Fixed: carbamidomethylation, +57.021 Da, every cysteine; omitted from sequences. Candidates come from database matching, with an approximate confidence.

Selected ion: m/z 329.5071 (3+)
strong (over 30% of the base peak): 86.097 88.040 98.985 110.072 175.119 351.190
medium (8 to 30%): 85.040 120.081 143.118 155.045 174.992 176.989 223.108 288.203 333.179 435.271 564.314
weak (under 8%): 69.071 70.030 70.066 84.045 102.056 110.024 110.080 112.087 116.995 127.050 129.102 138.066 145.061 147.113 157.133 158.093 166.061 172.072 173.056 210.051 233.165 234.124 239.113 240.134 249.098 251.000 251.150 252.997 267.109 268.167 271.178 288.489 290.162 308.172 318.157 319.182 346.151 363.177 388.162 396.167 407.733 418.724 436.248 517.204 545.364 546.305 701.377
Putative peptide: DGIHEFLR
Chance of being right: 99%
Theoretical neutral mass: 985.4981 Da
Mass error: +1.4 ppm
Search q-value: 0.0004
Protein match: Protein disulfide-isomerase A6 homolog (pdi-6, Q11067)
Observed mass: 985.499 Da
Ions assigned:
  84.05 E-H2O immonium
  86.10 L/I immonium
  88.04 a1
  102.06 E immonium
  110.07 H immonium
  112.09 R-NH3 immonium
  120.08 F immonium
  145.06 a2
  155.05 b2-H2O
  158.09 y1-NH3
  173.06 b2
  175.12 y1
  239.11 HE-CO internal
  249.10 HE-H2O internal
  251.15 IH internal
  267.11 HE internal
  271.18 y2-NH3
  288.20 y2
  308.17 GIH internal
  351.19 y5++
  407.73 y6++
  435.27 y3
  546.31 y4-H2O
  564.31 y4
  701.38 y5

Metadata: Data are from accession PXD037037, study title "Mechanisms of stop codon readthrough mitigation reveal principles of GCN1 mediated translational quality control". The study covers Caenorhabditis elegans and Homo sapiens. The digest was prepared with trypsin. Instrument = Q Exactive HF; fragmentation = HCD.